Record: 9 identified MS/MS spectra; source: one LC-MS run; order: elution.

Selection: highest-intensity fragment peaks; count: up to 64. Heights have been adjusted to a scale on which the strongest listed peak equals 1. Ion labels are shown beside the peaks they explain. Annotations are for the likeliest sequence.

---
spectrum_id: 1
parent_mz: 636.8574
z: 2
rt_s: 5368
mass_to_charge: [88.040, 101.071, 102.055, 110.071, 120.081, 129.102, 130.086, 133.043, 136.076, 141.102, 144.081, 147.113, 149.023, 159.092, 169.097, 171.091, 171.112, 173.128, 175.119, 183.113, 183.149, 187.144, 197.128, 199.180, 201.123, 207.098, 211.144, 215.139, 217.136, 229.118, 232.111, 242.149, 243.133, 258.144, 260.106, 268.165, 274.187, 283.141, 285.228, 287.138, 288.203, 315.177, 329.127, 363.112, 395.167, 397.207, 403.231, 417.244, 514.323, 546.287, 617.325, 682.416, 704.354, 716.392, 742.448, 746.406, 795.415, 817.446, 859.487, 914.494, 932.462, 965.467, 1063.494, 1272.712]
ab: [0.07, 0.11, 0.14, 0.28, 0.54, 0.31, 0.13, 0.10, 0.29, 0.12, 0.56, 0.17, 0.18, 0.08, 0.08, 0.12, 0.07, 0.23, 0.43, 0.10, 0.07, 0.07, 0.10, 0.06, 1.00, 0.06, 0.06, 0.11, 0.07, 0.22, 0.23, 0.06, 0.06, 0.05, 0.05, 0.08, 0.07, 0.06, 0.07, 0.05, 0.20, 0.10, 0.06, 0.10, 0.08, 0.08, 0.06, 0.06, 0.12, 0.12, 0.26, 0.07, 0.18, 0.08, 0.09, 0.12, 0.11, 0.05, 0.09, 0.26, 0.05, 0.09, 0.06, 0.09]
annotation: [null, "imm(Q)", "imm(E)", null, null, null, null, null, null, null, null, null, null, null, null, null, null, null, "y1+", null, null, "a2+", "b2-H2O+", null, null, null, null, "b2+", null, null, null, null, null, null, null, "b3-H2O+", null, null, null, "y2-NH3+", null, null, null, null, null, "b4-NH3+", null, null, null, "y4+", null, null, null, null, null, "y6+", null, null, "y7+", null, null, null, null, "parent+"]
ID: LTAQITVLEER
Chance of being right: 0.90
PTMs: none
Precursor neutral mass: 1271.700 Da

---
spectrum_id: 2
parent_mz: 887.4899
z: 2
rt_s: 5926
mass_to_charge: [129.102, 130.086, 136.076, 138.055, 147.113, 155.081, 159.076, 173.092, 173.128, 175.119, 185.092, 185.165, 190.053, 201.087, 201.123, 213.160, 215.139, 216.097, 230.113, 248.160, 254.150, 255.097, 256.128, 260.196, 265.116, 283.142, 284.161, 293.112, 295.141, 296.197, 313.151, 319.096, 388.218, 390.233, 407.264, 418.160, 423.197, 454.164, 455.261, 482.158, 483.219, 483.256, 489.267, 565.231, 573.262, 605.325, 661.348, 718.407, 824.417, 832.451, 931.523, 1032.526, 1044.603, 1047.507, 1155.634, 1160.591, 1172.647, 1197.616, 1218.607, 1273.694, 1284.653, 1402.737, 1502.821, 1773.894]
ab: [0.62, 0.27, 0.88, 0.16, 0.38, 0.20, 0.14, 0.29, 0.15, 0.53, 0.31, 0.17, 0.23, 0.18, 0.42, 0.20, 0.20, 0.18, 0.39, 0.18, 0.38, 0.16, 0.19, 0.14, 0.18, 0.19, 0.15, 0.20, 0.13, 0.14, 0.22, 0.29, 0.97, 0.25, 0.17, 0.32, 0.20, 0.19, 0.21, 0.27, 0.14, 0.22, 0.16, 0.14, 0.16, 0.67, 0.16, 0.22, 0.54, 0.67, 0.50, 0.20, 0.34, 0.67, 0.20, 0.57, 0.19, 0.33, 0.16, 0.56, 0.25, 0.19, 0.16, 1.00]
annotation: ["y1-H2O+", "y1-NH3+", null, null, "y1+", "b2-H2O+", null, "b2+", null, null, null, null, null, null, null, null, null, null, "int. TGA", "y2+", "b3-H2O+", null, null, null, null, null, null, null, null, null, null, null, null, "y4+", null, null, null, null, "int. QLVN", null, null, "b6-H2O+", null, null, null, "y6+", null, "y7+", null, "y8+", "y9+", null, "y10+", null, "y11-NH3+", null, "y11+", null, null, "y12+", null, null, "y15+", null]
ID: ATVTGATQLVNISQAATK
Chance of being right: 0.99
PTMs: none
Precursor neutral mass: 1772.965 Da

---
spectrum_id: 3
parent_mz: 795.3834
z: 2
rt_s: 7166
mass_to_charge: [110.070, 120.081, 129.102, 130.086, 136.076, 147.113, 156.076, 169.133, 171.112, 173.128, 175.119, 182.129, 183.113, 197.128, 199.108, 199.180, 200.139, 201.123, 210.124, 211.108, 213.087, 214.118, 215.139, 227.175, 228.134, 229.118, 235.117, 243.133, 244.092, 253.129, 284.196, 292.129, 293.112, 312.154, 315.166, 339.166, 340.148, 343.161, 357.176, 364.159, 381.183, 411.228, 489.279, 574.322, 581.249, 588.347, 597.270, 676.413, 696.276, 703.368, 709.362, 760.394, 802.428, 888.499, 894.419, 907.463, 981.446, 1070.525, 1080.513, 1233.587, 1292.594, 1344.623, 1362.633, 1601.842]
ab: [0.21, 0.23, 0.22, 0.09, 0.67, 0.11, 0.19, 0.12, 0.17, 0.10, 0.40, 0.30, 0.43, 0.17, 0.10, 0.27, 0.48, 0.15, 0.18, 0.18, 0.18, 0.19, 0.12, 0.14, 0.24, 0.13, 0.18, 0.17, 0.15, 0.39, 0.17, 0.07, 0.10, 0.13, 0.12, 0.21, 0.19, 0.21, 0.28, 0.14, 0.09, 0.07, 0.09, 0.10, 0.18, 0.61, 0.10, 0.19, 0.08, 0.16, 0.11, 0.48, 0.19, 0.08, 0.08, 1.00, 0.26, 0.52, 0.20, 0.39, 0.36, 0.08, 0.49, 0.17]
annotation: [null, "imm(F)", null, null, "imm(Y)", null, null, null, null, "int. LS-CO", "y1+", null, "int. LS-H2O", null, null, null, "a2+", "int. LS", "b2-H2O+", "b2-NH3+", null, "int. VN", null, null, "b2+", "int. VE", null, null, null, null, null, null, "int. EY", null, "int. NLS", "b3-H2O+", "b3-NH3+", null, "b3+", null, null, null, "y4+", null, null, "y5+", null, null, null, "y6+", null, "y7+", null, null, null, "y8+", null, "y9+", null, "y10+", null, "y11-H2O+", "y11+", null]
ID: QVEYYFGDVNLSR
Chance of being right: 0.99
PTMs: none
Precursor neutral mass: 1588.752 Da

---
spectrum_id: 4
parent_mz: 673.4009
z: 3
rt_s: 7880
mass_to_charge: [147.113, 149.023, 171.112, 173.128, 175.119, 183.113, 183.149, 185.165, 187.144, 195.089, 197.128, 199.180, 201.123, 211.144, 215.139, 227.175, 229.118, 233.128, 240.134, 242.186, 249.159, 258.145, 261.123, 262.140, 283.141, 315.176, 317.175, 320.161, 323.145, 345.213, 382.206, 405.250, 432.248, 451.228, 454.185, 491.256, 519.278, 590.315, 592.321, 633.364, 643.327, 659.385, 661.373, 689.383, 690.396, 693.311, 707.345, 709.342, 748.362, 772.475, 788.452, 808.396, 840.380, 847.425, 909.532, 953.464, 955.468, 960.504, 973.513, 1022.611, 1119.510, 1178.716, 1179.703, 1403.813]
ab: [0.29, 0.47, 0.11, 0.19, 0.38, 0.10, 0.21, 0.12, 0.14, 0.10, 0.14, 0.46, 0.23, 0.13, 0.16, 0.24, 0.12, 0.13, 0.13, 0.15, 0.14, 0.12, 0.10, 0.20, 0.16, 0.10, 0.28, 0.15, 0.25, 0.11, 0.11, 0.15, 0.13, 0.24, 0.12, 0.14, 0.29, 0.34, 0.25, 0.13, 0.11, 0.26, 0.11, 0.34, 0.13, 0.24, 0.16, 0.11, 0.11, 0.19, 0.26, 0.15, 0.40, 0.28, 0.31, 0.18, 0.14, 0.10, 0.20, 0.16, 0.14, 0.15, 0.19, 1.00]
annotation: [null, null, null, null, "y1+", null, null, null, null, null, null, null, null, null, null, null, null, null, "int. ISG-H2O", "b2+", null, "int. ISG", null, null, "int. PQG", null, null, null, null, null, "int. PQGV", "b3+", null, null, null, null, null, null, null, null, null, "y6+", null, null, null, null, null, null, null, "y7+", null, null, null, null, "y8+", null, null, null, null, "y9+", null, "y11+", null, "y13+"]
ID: LKYPLPQGVLHINIISGR
Chance of being right: 0.99
PTMs: none
Precursor neutral mass: 2017.181 Da

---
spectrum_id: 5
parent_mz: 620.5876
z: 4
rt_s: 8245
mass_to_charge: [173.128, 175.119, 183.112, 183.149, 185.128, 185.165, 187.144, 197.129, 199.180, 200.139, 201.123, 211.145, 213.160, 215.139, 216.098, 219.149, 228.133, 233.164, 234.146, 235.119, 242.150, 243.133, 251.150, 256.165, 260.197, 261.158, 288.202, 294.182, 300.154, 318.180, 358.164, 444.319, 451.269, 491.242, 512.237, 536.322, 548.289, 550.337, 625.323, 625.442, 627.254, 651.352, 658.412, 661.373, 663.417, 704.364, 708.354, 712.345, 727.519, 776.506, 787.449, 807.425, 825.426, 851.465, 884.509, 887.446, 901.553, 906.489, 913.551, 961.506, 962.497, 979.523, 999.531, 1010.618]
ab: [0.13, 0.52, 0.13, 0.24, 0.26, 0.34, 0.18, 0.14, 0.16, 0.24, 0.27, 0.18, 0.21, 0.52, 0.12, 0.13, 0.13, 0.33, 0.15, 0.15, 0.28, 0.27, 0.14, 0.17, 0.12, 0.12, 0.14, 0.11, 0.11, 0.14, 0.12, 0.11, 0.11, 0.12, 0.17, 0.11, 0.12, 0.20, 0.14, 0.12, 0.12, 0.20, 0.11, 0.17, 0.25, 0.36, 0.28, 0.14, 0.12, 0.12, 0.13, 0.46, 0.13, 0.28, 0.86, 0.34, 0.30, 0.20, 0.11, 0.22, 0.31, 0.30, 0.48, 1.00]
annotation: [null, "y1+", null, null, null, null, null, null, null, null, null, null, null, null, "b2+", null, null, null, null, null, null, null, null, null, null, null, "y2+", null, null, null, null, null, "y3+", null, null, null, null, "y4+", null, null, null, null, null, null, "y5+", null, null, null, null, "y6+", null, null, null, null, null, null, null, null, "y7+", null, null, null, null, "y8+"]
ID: QSHTMTIENLWKPHLIVYIR
Chance of being right: 0.90
PTMs: none
Precursor neutral mass: 2478.321 Da

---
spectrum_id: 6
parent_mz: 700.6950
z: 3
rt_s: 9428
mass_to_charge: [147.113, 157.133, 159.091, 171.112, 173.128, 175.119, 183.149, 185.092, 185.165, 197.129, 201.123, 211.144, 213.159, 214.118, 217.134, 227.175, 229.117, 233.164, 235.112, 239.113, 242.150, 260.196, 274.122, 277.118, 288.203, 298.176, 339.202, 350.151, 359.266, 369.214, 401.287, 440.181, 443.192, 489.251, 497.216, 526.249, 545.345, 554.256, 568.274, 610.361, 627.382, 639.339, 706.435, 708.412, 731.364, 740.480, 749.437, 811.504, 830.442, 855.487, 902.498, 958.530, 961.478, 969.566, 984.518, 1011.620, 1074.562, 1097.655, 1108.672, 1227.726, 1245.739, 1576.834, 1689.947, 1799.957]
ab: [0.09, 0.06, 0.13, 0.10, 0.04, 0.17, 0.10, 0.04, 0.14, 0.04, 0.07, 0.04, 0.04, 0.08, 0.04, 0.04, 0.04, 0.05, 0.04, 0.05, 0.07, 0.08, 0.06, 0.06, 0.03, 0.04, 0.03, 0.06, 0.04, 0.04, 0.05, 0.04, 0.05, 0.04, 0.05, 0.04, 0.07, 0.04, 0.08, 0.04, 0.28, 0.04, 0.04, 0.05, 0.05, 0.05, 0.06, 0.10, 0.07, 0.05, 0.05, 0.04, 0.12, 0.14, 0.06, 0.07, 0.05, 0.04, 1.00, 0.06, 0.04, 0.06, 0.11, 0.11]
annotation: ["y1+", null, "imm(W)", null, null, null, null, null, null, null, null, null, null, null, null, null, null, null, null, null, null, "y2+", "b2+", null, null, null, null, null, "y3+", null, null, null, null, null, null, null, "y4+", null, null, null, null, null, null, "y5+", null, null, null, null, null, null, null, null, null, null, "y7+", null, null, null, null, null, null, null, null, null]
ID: LC[Carbamidomethyl]KPIQNDFEFYWVLK
Chance of being right: 0.90
PTMs: carbamidomethylation on C2
Precursor neutral mass: 2099.063 Da
Another precursor seems to contribute: VAIQLNDTHPSLAIPELLR, charge 3, m/z 700.73; its peaks: 171.112 b2+; 175.119 y1+; 288.203 y2+; 401.287 y3+; 627.382 y5+; 811.504 y7+; 1011.620 y9+; 1108.672 y10+; 1245.739 y11+

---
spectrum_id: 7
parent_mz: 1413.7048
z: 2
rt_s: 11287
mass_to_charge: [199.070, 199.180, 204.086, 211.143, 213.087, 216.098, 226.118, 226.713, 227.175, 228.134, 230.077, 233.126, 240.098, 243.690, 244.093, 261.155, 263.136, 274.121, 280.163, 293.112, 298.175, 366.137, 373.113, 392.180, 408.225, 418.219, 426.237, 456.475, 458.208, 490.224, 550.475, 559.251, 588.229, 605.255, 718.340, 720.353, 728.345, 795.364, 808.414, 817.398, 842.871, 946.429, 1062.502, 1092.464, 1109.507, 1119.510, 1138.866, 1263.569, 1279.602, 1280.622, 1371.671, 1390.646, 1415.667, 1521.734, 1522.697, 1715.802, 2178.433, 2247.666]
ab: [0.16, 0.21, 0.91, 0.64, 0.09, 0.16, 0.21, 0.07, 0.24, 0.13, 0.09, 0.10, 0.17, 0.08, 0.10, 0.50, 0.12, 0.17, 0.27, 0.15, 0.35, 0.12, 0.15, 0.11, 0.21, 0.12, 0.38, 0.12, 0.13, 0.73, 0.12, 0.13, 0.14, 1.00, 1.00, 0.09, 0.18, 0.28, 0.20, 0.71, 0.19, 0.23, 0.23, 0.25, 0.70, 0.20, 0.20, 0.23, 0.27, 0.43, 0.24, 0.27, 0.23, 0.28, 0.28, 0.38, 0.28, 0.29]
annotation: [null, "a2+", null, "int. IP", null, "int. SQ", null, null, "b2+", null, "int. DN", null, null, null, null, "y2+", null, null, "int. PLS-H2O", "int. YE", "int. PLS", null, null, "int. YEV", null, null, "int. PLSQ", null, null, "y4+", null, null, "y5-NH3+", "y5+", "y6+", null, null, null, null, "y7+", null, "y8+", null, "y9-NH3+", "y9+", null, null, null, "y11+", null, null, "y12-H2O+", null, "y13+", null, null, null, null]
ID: LIPLSQTSNSTYIEGIYEVIDNDNK
Chance of being right: 0.90
PTMs: none
Precursor neutral mass: 2825.395 Da

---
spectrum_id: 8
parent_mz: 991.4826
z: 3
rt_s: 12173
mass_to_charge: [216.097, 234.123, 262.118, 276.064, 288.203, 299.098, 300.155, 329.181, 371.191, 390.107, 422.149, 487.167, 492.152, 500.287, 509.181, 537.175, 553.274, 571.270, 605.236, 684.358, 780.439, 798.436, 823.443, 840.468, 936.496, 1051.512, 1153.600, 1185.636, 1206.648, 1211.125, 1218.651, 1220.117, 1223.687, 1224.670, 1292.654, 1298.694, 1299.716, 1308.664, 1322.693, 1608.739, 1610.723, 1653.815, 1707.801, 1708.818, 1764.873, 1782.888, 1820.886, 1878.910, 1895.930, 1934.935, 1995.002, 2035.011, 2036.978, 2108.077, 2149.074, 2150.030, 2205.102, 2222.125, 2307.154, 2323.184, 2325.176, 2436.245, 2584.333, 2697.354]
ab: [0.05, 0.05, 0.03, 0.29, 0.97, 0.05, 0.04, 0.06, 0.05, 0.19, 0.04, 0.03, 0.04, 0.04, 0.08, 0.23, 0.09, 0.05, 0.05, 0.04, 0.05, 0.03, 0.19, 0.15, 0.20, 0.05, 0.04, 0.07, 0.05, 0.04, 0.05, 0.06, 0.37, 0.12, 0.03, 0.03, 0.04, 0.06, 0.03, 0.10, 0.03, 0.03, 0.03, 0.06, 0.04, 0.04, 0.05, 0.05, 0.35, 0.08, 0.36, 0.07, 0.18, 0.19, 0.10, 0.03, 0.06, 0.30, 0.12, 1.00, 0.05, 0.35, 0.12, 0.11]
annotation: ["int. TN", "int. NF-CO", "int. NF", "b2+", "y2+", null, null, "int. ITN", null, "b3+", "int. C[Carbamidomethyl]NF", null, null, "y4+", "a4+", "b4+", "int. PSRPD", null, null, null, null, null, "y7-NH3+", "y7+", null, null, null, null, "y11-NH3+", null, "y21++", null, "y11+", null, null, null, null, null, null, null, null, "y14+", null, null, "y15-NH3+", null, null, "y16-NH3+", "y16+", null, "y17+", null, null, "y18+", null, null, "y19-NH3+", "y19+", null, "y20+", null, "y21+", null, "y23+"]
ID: DC[Carbamidomethyl]NFITNLVNQWEDAAQIPSRPDIR
Chance of being right: 0.99
PTMs: carbamidomethylation on C2
Precursor neutral mass: 2971.426 Da

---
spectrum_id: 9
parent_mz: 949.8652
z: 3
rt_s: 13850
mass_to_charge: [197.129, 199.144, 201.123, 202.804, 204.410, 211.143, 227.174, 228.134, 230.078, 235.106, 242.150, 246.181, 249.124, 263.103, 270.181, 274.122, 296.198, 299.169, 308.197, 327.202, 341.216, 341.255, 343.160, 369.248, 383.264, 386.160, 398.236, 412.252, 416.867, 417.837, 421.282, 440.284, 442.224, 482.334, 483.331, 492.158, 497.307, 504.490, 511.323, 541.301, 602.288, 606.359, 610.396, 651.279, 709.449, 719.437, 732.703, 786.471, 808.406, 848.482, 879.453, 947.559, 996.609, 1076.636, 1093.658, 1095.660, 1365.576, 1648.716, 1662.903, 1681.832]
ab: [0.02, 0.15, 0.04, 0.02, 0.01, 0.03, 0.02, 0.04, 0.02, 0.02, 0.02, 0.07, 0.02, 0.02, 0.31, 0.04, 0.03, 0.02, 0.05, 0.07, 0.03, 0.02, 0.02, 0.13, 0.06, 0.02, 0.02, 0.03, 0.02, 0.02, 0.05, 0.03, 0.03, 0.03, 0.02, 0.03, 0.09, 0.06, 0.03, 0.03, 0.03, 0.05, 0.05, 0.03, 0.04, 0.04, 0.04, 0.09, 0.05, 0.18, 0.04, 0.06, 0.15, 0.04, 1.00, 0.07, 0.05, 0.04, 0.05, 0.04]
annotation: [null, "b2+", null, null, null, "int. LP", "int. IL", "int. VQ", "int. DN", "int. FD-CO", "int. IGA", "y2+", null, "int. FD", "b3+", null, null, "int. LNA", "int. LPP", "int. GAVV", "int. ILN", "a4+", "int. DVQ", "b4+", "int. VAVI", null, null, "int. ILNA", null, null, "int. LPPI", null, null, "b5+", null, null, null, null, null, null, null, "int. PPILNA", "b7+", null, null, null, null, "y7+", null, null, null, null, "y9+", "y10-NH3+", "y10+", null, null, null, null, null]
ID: VVAVIGAVVDVQFDDNLPPILNALEVK
Chance of being right: 0.90
PTMs: none
Precursor neutral mass: 2846.574 Da

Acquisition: The specimen is from Schistosoma mansoni. The study maps the proteins of the esophagus and gut of adult Schistosoma mansoni to find vaccine candidates targeted by protective immunity. Dissected esophageal fragments and male heads were compared by shotgun proteomics with the posterior third of the male body, used as a reference proteome for relative quantification. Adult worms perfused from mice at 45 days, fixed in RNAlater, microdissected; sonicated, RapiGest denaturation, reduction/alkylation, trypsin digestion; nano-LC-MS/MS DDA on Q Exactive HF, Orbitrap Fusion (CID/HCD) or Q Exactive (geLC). Recorded for this sample: material: male head; time: adult, 45 days after mouse infection; sex: male. The proteins were cleaved with trypsin.